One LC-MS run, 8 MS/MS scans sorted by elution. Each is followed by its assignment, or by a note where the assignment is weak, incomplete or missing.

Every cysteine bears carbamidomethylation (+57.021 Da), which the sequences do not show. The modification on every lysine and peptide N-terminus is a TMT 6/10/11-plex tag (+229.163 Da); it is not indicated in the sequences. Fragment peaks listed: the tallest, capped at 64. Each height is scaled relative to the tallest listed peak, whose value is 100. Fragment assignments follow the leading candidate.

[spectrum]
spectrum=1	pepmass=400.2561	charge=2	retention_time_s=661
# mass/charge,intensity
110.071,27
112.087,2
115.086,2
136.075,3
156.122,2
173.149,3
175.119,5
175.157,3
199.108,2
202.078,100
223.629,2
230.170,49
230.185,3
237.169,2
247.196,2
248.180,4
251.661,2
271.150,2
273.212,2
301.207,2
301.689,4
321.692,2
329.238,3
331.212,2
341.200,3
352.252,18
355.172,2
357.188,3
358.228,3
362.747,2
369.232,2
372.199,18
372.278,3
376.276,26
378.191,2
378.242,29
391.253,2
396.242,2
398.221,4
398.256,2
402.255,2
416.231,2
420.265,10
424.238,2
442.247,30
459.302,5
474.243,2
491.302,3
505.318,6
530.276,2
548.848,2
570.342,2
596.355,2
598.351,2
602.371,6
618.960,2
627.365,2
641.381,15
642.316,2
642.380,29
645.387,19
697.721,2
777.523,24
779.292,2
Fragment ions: -
Best hit: no peptide assigned
Measured neutral mass: 798.498 Da

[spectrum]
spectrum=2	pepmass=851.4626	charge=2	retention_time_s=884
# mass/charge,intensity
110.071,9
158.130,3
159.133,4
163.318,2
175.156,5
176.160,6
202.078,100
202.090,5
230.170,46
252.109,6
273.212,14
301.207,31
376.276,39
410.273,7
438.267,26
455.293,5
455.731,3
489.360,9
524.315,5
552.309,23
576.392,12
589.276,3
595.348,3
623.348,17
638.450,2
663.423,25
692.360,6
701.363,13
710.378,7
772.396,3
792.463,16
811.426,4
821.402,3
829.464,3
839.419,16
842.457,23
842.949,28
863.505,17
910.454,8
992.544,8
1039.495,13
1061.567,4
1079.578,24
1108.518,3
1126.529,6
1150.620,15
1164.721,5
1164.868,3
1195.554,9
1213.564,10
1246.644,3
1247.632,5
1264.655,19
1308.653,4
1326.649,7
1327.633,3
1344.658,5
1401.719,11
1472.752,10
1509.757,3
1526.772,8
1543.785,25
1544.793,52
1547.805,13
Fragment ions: 110.071 H immonium; 230.170 intact tag; 252.109 HN internal; 273.212 a1; 301.207 b1; 376.276 y1; 410.273 a2; 438.267 b2; 455.731 b7 2+; 489.360 y2; 524.315 a3; 552.309 b3; 576.392 y3; 595.348 a4; 623.348 b4; 663.423 y4; 701.363 y11 2+; 710.378 b5; 792.463 y5; 811.426 a6; 821.402 b6-H2O; 839.419 b6; 842.457 parent-H2O 2+; 842.949 parent-NH3 2+; 863.505 y6; 910.454 b7; 992.544 y7; 1039.495 b8; 1061.567 y8-H2O; 1079.578 y8; 1108.518 b9-H2O; 1126.529 b9; 1150.620 y9; 1195.554 b10-H2O; 1213.564 b10; 1246.644 y10-H2O; 1247.632 y10-NH3; 1264.655 y10; 1326.649 b11; 1401.719 y11
Best hit: AHNASEAESSIK 0.99
Modified residues: only the fixed ones; Formula: C66[13C]8H122N18[15N]2O25; Calculated monoisotopic mass: 1700.9099 Da; Precursor mass error: +0.4 ppm; Protein match: Heme chaperone HemW (hemW, A0AAD0YYK1); Residues: 130-141; Measured neutral mass: 1700.911 Da

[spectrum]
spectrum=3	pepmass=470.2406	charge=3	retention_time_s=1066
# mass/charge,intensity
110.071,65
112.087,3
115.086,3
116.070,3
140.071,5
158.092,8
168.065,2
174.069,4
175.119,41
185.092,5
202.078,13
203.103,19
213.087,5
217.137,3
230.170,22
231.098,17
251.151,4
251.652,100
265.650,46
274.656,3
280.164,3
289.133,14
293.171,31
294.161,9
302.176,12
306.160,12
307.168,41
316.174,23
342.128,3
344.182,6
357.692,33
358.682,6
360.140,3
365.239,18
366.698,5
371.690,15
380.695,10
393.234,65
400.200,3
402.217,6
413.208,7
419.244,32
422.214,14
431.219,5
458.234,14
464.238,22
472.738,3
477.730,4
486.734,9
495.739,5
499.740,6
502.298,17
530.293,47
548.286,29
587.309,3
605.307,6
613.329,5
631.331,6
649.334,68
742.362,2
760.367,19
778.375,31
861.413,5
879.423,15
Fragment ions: 110.071 H immonium; 112.087 R-NH3 immonium; 158.092 y1-NH3; 175.119 y1; 203.103 TE-CO internal; 213.087 TE-H2O internal; 230.170 intact tag; 231.098 TE internal; 265.650 b2 2+; 289.133 y2-NH3; 306.160 y2; 307.168 b3-H2O 2+; 316.174 b3 2+; 342.128 ETE-H2O internal; 344.182 TEL internal; 360.140 ETE internal; 365.239 a1; 371.690 b4-H2O 2+; 380.695 b4 2+; 393.234 b1; 402.217 y3-NH3; 419.244 y3; 422.214 b5-H2O 2+; 431.219 b5 2+; 464.238 parent-H2O 3+; 486.734 b6-H2O 2+; 495.739 b6 2+; 499.740 y8-H2O 2+; 502.298 a2; 530.293 b2; 548.286 y4; 613.329 b3-H2O; 649.334 y5; 760.367 y6-H2O; 778.375 y6; 879.423 y7
Best hit: YHTETELMR 0.99
Modified residues: only the fixed ones; Formula: C58[13C]4H98N15[15N]O19S; Calculated monoisotopic mass: 1407.7019 Da; Precursor mass error: -1.4 ppm; Measured neutral mass: 1407.700 Da

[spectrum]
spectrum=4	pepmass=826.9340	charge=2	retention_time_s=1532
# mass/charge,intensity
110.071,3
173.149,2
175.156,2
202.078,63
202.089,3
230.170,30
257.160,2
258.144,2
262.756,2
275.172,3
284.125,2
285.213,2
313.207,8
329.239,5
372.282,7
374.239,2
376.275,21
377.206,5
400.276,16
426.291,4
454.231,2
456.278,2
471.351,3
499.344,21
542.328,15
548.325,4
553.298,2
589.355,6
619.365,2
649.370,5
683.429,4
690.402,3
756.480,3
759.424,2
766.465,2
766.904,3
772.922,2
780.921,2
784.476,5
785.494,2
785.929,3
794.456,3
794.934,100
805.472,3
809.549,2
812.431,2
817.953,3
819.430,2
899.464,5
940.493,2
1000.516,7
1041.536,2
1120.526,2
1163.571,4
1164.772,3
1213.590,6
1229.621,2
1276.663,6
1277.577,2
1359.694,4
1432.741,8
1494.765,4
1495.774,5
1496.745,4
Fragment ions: 230.170 intact tag; 376.275 y1; 377.206 b1; 426.291 b2-CH4SO; 548.325 y3; 589.355 b3-CH4SO; 649.370 y4; 690.402 b4-CH4SO; 794.934 parent-CH4SO 2+; 812.431 y5; 899.464 y6; 940.493 b6-CH4SO; 1000.516 y7; 1041.536 b7-CH4SO; 1163.571 y8; 1213.590 b9-CH4SO; 1276.663 y9; 1277.577 b9
Best hit: M(ox)IYTSYTGDK 0.90
Modified residues: oxidation on M1; Formula: C68[13C]8H119N13[15N]2O23S; Calculated monoisotopic mass: 1651.8533 Da; Precursor mass error: +0.1 ppm; Protein match: S9 family peptidase (EU348_11230, A0A411DMX8); Residues: 288-297; Measured neutral mass: 1651.853 Da

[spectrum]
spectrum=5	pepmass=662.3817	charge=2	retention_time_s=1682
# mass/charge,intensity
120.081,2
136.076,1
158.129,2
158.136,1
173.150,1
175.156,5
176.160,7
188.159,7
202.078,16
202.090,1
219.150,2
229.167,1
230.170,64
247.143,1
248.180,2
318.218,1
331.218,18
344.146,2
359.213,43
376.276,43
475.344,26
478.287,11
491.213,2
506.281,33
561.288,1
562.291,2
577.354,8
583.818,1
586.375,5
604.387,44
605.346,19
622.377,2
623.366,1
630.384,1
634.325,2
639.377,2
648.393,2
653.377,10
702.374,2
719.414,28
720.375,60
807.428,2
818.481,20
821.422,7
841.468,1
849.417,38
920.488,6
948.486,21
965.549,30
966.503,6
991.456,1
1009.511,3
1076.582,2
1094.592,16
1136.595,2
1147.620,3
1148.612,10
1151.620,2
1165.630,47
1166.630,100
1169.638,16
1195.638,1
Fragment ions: 120.081 F immonium; 219.150 FV-CO internal; 230.170 intact tag; 247.143 FV internal; 331.218 a1; 344.146 VDE internal; 359.213 b1; 376.276 y1; 475.344 y2; 478.287 a2; 491.213 FVDE internal; 506.281 b2; 577.354 a3; 586.375 y3-H2O; 604.387 y3; 605.346 b3; 653.377 parent-H2O 2+; 719.414 y4; 720.375 b4; 818.481 y5; 821.422 a5; 849.417 b5; 920.488 a6; 948.486 b6; 965.549 y6
Best hit: EFVDEVK 0.95
Modified residues: only the fixed ones; Formula: C55[13C]8H100N10[15N]2O18; Calculated monoisotopic mass: 1322.7488 Da; Precursor mass error: +0.1 ppm; Measured neutral mass: 1322.749 Da

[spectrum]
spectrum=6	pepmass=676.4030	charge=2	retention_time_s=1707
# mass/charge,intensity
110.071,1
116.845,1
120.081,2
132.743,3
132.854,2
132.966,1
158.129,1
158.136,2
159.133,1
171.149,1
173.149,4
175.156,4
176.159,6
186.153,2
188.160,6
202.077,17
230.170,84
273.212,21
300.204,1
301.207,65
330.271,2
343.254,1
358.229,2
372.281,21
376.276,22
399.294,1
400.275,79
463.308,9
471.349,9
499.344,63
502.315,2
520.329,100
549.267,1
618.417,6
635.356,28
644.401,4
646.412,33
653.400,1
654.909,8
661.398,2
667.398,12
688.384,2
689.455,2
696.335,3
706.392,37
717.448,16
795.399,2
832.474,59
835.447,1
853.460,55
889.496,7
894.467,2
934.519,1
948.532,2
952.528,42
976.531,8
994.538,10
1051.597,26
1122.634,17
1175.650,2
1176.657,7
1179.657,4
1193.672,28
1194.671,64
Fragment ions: 120.081 F immonium; 230.170 intact tag; 273.212 a1; 301.207 b1; 372.281 a2; 376.276 y1; 400.275 b2; 463.308 y2; 471.349 a3; 499.344 b3; 502.315 y3-H2O; 520.329 y3; 618.417 a4; 635.356 y4; 646.412 b4; 667.398 parent-H2O 2+; 688.384 y5-H2O; 689.455 a5; 706.392 y5; 717.448 b5; 832.474 b6; 835.447 y6-H2O; 853.460 y6; 889.496 b7; 934.519 y7-H2O; 948.532 a8; 952.528 y7; 976.531 b8; 1051.597 y8
Best hit: AVVFADGSK 0.99
Modified residues: only the fixed ones; Formula: C56[13C]8H104N12[15N]2O17; Calculated monoisotopic mass: 1350.7913 Da; Precursor mass error: +0.1 ppm; Measured neutral mass: 1350.791 Da

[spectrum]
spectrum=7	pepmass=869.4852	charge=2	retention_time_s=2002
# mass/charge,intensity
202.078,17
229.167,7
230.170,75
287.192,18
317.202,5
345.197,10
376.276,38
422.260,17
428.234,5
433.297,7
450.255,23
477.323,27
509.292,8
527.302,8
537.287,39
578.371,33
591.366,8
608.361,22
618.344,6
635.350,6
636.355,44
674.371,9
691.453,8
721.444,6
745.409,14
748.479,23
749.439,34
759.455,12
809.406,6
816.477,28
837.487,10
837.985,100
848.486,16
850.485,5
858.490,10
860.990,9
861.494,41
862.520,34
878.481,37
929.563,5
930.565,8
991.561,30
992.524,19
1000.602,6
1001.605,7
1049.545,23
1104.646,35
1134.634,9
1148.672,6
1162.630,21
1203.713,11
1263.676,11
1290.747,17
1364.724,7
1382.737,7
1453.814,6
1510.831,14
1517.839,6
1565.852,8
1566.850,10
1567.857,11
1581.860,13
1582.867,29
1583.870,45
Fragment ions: 230.170 intact tag; 317.202 a1; 345.197 b1; 376.276 y1; 428.234 b2-CH4SO; 433.297 y2; 527.302 b3-CH4SO; 591.366 y4; 674.371 b4-CH4SO; 745.409 b5-CH4SO; 759.455 y6; 809.406 b5; 816.477 y7; 837.487 parent-CH4SO 2+; 858.490 b6-CH4SO; 929.563 y8; 1000.602 y9; 1001.605 y9 M+1
Best hit: DM(ox)VFAIGPAGTGK 0.90
Modified residues: oxidation on M2; Formula: C72[13C]8H130N16[15N]2O22S; Calculated monoisotopic mass: 1736.9537 Da; Precursor mass error: +1.2 ppm; Measured neutral mass: 1736.956 Da

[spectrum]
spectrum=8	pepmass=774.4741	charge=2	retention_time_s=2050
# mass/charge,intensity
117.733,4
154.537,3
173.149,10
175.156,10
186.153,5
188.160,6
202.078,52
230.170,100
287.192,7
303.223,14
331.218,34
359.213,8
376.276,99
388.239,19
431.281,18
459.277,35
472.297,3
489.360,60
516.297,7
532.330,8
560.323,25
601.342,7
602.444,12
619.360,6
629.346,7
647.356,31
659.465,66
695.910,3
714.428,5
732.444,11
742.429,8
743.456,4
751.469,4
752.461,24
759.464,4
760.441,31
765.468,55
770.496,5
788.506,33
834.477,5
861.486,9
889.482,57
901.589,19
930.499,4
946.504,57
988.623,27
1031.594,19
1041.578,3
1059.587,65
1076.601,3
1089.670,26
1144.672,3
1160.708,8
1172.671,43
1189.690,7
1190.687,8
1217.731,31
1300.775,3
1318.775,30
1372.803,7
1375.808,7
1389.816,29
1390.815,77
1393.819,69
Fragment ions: 230.170 intact tag; 303.223 a1; 331.218 b1; 376.276 y1; 388.239 b2; 431.281 a3; 459.277 b3; 489.360 y2; 532.330 a4; 560.323 b4; 602.444 y3; 619.360 a5; 629.346 b5-H2O; 647.356 b5; 659.465 y4; 732.444 a6; 742.429 b6-H2O; 760.441 b6; 765.468 parent-H2O 2+; 770.496 y5-H2O; 788.506 y5; 861.486 a7; 889.482 b7; 901.589 y6; 946.504 b8; 988.623 y7; 1031.594 a9; 1041.578 b9-H2O; 1059.587 b9; 1089.670 y8; 1144.672 a10; 1160.708 y9; 1172.671 b10; 1217.731 y10
Best hit: TGATSLEGIIK 0.99
Modified residues: only the fixed ones; Formula: C63[13C]8H124N14[15N]2O21; Calculated monoisotopic mass: 1546.9336 Da; Precursor mass error: +0.0 ppm; Protein match: Uncharacterized protein (EU348_12900, A0A411DNS8); Residues: 78-88; Measured neutral mass: 1546.934 Da

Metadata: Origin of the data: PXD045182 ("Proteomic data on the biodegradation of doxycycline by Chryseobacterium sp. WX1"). The material is from Chryseobacterium sp. P567. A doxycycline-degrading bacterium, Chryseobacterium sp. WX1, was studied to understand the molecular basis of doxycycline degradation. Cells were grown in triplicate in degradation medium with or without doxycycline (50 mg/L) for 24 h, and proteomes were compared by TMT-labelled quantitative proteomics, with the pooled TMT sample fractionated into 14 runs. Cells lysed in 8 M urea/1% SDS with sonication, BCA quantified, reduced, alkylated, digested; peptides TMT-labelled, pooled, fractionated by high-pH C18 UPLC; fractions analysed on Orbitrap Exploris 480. Sample conditions: strain: WX1; material: cells; time: 24 h; medium: doxycycline degradation medium. Digestion: trypsin. Measured on Orbitrap Exploris 480 (HCD).